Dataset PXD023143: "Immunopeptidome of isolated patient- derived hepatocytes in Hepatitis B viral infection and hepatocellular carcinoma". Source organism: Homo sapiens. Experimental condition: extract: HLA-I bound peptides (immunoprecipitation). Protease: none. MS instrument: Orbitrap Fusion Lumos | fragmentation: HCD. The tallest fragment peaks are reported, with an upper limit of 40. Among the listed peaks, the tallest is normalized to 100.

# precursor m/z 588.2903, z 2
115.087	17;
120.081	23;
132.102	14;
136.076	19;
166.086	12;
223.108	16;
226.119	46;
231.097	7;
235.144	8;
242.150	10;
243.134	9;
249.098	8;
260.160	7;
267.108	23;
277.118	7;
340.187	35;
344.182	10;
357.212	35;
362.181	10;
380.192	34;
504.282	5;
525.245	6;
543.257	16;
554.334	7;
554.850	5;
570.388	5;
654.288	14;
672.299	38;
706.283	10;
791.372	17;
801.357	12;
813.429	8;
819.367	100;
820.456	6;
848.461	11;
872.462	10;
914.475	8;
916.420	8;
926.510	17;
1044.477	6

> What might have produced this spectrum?
EHIYEFPQL [confident]

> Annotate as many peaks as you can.
120.081 = immonium F, 132.102 = y1, 136.076 = immonium Y, 226.119 = internal PQ, 242.150 = y2-H2O, 243.134 = y2-NH3, 249.098 = b2-H2O, 260.160 = y2, 267.108 = b2, 277.118 = internal EF, 340.187 = y3-NH3, 357.212 = y3, 362.181 = b3-H2O, 380.192 = b3, 504.282 = y4, 525.245 = b4-H2O, 543.257 = b4, 654.288 = b5-H2O, 672.299 = b5, 791.372 = a6, 801.357 = b6-H2O, 819.367 = b6, 916.420 = b7, 1044.477 = b8

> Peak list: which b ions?
b2, b3, b4, b5, b6, b7 and b8.